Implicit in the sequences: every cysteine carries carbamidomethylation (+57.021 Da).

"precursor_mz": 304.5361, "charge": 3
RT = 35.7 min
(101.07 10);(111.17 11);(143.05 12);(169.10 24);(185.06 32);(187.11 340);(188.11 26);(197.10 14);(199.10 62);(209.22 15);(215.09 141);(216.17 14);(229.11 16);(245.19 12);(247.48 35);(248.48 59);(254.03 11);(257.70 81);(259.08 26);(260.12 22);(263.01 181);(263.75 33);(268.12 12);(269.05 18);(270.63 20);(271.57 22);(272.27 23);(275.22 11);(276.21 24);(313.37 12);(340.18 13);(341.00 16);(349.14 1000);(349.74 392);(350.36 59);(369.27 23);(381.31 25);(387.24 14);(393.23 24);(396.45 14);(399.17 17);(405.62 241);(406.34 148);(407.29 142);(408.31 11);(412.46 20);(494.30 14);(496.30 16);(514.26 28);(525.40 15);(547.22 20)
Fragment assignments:
412.46  y3
263.01  y4++
349.14  y6++
405.62  y7++
215.09  b2
272.27  b3
381.31  b7++
187.11  a2
Peptide call: TLGDLVR(+6.02)K(+4.03) (99%)
Modified residues: a heavy SILAC label on R7 and a SILAC label on K8 | Mass error: +2.2 ppm | Explained intensity: 55% | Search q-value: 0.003 | Organism: Homo sapiens | Residues whose order the peaks leave open: V6-R7

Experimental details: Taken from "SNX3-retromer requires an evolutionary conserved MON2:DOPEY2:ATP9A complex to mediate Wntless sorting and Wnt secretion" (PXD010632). Organism(s): Homo sapiens. Sample conditions: strain: RPE-1; material: cell lysate; extract: GFP nanotrap immunoprecipitation; silac channels: GFP (light), GFP-SNX3 (medium), GFP-SNX12 (heavy). The protease used was trypsin. Note that the data were acquired on LTQ Orbitrap Velos with CID fragmentation. Fragment tolerance: 0.5 m/z.